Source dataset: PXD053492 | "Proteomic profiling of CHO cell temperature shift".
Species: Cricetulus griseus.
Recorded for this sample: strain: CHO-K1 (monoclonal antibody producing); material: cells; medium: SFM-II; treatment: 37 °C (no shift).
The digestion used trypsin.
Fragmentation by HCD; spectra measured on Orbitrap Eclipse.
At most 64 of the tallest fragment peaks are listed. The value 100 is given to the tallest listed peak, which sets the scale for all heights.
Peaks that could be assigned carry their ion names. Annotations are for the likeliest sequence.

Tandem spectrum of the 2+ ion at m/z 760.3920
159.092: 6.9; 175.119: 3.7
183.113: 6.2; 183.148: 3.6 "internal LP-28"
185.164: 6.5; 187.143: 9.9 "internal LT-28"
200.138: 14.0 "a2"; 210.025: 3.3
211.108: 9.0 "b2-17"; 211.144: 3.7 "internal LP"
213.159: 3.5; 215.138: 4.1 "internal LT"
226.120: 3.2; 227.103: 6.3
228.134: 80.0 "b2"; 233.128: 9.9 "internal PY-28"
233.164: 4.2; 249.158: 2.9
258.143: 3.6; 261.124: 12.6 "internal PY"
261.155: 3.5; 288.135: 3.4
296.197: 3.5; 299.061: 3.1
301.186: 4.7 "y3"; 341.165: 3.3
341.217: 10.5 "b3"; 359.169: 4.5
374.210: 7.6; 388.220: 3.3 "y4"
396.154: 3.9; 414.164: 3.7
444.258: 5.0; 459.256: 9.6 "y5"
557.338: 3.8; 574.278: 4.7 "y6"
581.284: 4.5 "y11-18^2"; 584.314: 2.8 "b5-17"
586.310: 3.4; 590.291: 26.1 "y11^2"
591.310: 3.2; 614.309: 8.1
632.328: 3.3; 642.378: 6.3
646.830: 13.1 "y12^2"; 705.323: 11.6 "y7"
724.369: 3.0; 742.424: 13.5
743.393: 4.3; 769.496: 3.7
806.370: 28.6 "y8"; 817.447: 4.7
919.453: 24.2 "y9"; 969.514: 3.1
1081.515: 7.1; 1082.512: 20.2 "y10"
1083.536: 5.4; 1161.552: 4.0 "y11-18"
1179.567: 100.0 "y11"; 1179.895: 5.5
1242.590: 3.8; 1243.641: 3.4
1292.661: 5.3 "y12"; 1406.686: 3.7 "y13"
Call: INLPYLTMDASGPK, high, 99%
Mods: none
Monoisotopic mass: 1518.7752 Da
Share of listed intensity explained: 70%
Precursor neutral mass: 1518.769 Da
Specificity: one end was not made by the enzyme
Residues whose order the peaks leave open: G12-K14